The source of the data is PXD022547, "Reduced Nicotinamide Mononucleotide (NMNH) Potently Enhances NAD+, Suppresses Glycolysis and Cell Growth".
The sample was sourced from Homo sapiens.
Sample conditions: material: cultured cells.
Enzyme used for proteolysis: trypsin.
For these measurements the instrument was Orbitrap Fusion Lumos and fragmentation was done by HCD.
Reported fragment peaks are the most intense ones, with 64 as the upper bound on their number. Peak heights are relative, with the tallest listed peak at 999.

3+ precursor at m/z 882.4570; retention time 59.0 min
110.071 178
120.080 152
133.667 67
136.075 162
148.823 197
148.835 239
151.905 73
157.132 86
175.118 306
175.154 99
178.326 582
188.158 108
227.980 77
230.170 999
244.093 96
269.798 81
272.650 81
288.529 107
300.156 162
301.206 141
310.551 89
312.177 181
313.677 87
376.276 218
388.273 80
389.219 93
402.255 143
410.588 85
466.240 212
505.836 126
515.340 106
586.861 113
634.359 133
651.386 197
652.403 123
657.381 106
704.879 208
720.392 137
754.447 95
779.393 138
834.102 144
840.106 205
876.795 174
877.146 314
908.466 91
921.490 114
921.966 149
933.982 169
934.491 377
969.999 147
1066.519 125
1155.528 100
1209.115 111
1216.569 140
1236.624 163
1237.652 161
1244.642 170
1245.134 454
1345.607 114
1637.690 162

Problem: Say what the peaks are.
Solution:
175.118  y1 +R
466.240  y4 +GFS
779.393  y7 +ALE
301.206  b1 +(+229.16)-A
402.255  b2 +T
515.340  b3 +L
652.403  b4 +H
586.861  b6^2 +K(+229.16)Y
651.386  b7^2 +E
933.982  b12^2
876.795  prec-NH3^3
300.156  int LEG
110.071  imm. H
120.080  imm. F
136.075  imm. Y
230.170  whole tag

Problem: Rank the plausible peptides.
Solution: (+229.16)-ATLHK(+229.16)YEESYGEALEGFSR (confidence 99%)

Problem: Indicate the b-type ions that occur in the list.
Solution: b1, b2, b3, b4, b6, b7 and b12.

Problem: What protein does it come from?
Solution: Tetratricopeptide repeat protein 5 (TTC5, Q8N0Z6), residues 231 to 249.

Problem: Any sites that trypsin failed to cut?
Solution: The number of missed sites is 1: after K5.